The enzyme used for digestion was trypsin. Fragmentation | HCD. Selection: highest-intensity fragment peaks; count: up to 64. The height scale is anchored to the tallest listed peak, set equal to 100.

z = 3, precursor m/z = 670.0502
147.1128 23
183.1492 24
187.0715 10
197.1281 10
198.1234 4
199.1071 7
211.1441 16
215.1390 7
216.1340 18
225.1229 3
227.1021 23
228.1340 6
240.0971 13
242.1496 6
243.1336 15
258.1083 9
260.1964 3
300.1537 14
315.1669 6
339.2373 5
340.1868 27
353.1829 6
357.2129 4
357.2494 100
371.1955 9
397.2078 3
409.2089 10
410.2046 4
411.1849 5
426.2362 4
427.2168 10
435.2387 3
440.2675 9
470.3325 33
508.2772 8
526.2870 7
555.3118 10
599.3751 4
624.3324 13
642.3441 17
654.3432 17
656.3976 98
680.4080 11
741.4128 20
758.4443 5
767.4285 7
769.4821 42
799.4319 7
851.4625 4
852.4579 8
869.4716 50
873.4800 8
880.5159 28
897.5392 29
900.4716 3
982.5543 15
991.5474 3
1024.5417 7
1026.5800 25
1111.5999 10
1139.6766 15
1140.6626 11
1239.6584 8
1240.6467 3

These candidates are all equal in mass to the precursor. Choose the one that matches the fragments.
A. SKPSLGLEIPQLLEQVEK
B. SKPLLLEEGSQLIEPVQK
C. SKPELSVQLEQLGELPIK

C.

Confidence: confident
Assigned peaks: y3 at 357.25 | y6 at 656.40 | b8 at 869.47 | y7 at 769.48 | y4 at 470.33 | y8 at 897.54 | y8-NH3 at 880.52 | PEL internal at 340.19 | y9 at 1026.58 | LP-CO internal at 183.15 | PE internal at 227.10 | y1 at 147.11 | b7 at 741.41 | b2 at 216.13 | b6 at 642.34 | PELSVQ internal at 654.34 | LP internal at 211.14 | EL internal at 243.13 | b9 at 982.55 | LGE internal at 300.15 | b6-H2O at 624.33 | EQ-H2O internal at 240.10 | b5 at 555.31 | GE internal at 187.07 | PELS internal at 427.22 | b10 at 1111.60 | y8-H2O 2+ at 440.27 | EQ internal at 258.11 | b11 at 1239.66 | EL-CO internal at 215.14 | PELSV internal at 526.29 | b2-NH3 at 199.11 | SVQ internal at 315.17 | VQ internal at 228.13 | QL internal at 242.15 | y3-H2O at 339.24 | b8-H2O at 851.46 | b2-H2O at 198.12 | y5 at 599.38 | b8-H2O 2+ at 426.24 | EL-H2O internal at 225.12 | b8 2+ at 435.24 | y2 at 260.20 | GELP internal at 397.21